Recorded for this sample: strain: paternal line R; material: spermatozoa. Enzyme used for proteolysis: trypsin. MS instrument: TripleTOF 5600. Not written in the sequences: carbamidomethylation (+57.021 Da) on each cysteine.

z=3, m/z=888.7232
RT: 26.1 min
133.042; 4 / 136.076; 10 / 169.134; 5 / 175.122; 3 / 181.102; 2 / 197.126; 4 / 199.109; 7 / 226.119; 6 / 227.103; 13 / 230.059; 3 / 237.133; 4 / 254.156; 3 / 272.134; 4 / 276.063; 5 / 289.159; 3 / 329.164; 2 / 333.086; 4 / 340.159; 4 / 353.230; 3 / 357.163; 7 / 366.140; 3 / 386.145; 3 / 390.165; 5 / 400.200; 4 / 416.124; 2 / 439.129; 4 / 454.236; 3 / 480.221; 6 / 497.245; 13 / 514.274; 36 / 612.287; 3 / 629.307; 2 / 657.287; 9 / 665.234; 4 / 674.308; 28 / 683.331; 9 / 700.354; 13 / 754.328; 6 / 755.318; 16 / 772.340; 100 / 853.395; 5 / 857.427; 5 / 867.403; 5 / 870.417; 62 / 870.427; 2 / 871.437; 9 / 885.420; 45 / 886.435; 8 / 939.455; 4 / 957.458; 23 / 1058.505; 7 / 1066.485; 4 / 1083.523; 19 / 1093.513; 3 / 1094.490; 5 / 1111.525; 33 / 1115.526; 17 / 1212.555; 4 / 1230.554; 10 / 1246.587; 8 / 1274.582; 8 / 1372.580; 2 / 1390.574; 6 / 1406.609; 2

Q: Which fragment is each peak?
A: y1 175.122, y2 289.159, y4 514.274, y5 674.308, y7 870.427, y8 957.458, y9 1058.505, y10 1115.526, y11 1230.554, y12 1390.574, b3 353.230, b6++ 329.164, b7 772.340, b8 885.420, b10 1111.525, b11 1274.582, y2-NH3 272.134, y3-NH3 400.200, y4-NH3 497.245, y7-NH3 853.395, y8-H2O 939.455, y11-H2O 1212.555, y12-H2O 1372.580, b2-NH3 237.133, b7-H2O 754.328, b7-NH3 755.318, b10-H2O 1093.513, b10-NH3 1094.490, a8 857.427, a10 1083.523, a11 1246.587, int(PV-CO) 169.134, int(PV) 197.126, int(PE-CO) 199.109, int(PQ) 226.119, int(PE) 227.103, int(CD) 276.063, int(CDG) 333.086, int(PQN) 340.159, int(PEY) 390.165, int(YCD) 439.129, imm(C(cam)) 133.042, imm(Y) 136.076

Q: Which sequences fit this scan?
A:
  RPVGSCDLPEYCDGTSPVCPQNR, 0.99

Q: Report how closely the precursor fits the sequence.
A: We calculate m/z 888.7248, so the error is -1.8 ppm.

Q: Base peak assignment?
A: You are looking at b7 at m/z 772.340, which corresponds to the first 7 residues (RPVGSCD), charge 1+.

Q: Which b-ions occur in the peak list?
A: b3, b6, b7, b8, b10 and b11.

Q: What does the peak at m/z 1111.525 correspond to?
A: For m/z 1111.525, the assignment is b10: the first 10 residues (RPVGSCDLPE), charge 1+.